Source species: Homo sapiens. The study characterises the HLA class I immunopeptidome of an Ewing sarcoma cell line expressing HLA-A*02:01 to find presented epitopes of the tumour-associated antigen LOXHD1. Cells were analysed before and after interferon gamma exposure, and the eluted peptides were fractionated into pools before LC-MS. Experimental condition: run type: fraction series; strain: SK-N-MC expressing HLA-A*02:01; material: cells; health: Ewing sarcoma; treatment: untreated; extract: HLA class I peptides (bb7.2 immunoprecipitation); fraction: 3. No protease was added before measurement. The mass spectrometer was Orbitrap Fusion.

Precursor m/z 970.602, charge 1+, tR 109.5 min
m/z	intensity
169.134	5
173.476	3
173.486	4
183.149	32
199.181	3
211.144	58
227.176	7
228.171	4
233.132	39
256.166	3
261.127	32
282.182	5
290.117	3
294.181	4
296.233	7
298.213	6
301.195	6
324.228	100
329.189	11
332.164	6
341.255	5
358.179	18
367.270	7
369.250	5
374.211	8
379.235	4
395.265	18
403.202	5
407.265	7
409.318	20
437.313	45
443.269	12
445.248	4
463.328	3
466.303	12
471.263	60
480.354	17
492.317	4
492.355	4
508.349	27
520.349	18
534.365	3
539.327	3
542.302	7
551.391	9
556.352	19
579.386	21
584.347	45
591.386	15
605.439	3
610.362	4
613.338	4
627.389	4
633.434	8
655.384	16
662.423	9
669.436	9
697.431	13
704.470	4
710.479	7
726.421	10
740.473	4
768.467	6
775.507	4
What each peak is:
ion	m/z
y7	710.479
b2 +M[Oxidation]L	261.127
b3 +P	358.179
b4 +L	471.263
b5 +L	584.347
b6 +A	655.384
b7 +A	726.421
y2-18	227.176
y3-18	298.213
y4-18	369.250
b3-64	294.181
b4-64	407.265
b5-64	520.349
b6-64	591.386
b7-64	662.423
b8-64	775.507
a2	233.132
a4	443.269
a5	556.352
a6	627.389
LAA internal	256.166
LPL internal	324.228
PLLA internal	395.265
LPLL internal	437.313
PLLAA internal	466.303
PLLAAL internal	579.386
Suggested sequence: M[Oxidation]LPLLAALL
How sure: uncertain, 50%
Runners-up: M[Oxidation]IPLLLAAL, uncertain, 40%
More than one sequence is compatible with the scan.
Neutral mass: 969.595 Da